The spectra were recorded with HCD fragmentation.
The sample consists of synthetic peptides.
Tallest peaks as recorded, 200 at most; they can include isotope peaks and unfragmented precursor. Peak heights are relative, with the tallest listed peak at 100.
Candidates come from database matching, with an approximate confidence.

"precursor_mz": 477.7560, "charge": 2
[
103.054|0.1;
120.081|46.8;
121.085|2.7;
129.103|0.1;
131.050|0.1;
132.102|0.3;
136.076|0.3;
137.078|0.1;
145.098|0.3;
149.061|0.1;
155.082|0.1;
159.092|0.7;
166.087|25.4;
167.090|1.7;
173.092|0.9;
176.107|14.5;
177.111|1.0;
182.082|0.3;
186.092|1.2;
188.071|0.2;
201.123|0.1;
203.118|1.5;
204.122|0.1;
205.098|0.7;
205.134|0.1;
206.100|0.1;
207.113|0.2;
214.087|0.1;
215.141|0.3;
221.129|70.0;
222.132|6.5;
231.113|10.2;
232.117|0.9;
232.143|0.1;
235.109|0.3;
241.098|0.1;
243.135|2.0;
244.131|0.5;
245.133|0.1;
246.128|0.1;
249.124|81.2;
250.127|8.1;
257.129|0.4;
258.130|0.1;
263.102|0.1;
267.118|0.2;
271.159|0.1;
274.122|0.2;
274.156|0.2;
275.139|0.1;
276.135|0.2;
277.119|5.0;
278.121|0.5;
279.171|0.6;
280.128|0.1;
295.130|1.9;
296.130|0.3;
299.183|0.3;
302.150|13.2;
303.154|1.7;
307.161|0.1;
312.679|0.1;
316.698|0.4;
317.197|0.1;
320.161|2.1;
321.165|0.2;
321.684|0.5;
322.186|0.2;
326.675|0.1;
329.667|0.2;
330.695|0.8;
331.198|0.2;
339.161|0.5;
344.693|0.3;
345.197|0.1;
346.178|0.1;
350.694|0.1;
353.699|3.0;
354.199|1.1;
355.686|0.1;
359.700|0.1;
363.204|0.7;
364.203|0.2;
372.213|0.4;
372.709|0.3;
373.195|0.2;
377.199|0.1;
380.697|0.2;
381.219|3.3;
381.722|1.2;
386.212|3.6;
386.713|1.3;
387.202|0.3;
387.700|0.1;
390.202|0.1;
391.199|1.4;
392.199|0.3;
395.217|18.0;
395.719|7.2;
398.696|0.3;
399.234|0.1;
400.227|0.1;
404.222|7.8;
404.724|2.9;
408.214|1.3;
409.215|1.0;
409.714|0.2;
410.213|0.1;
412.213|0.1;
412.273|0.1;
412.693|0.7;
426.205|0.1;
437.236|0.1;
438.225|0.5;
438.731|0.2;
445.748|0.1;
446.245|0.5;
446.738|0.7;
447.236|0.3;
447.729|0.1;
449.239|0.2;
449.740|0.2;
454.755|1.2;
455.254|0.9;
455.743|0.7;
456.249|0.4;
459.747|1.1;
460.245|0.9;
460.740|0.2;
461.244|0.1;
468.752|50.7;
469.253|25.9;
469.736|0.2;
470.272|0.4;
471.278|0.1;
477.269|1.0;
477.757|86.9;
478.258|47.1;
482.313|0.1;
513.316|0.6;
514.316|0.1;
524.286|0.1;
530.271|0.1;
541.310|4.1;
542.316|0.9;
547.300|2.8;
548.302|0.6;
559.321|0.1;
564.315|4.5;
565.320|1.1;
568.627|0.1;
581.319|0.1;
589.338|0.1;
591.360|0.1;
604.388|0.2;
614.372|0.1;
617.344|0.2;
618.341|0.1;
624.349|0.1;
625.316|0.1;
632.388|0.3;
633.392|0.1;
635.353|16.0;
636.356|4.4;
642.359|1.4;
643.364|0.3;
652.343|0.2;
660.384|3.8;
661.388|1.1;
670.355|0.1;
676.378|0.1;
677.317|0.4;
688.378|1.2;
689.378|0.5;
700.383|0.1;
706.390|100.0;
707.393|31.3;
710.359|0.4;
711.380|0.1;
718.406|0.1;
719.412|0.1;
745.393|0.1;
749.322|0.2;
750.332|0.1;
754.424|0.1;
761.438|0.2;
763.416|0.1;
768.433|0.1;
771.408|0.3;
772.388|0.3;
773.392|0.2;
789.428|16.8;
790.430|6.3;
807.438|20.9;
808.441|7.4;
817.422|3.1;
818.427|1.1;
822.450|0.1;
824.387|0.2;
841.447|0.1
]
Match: FTAARLEF (prob. 0.99)
Elemental formula: C45H67N11O12
Calculated mass: 953.4971 Da
Intensity explained: 93%
Observed mass: 953.497 Da
Labelled peaks: y6 = 706.390, precursor^2+ = 477.757, b2 = 249.124, a2 = 221.129, precursor-H2O^2+ = 468.752, precursor^2+ M+1 = 478.258, imm F = 120.081, y6 M+1 = 707.393, precursor-H2O^2+ M+1 = 469.253, y1 = 166.087, y7 = 807.438, b7^2+ = 395.217, b7 = 789.428, y5 = 635.353, b3-H2O = 302.150, b2-H2O = 231.113, b2 M+1 = 250.127, y7^2+ = 404.222, y7 M+1 = 808.441, b7^2+ M+1 = 395.719, a2 M+1 = 222.132, b7 M+1 = 790.430, y2-H2O = 277.119, y4 = 564.315, y5 M+1 = 636.356, b6 = 660.384, b7-H2O^2+ = 386.212, y6^2+ = 353.699, y7^2+ M+1 = 404.724, b5 = 547.300, imm F M+1 = 121.085, b3 = 320.161, internal LE = 243.135, y2 = 295.130, b3-H2O M+1 = 303.154, y1 M+1 = 167.090, b4 = 391.199, y3 = 408.214, b7-H2O^2+ M+1 = 386.713, y6-H2O = 688.378, b6 M+1 = 661.388, y4 M+1 = 565.320, y6^2+ M+1 = 354.199, internal TA = 173.092, b2-H2O M+1 = 232.117, b6^2+ = 330.695, a4 = 363.204, b5 M+1 = 548.302, y2-H2O M+1 = 278.121, internal TAA = 244.131, y6-H2O M+1 = 689.378, internal ARLE = 470.272, internal TA-CO = 145.098, internal LE-CO = 215.141, a6 = 632.388, y2 M+1 = 296.130, internal AAR = 299.183, b4 M+1 = 392.199, y6-H2O^2+ = 344.693, b6^2+ M+1 = 331.198, b5^2+ = 274.156, b3 M+1 = 321.165, y5-H2O = 617.344, y3-H2O = 390.202, a6 M+1 = 633.392, internal RLE = 399.234, internal TAA M+1 = 245.133, internal ARLE M+1 = 471.278, b5-NH3 = 530.271, y6-H2O^2+ M+1 = 345.197, internal TA-H2O = 155.082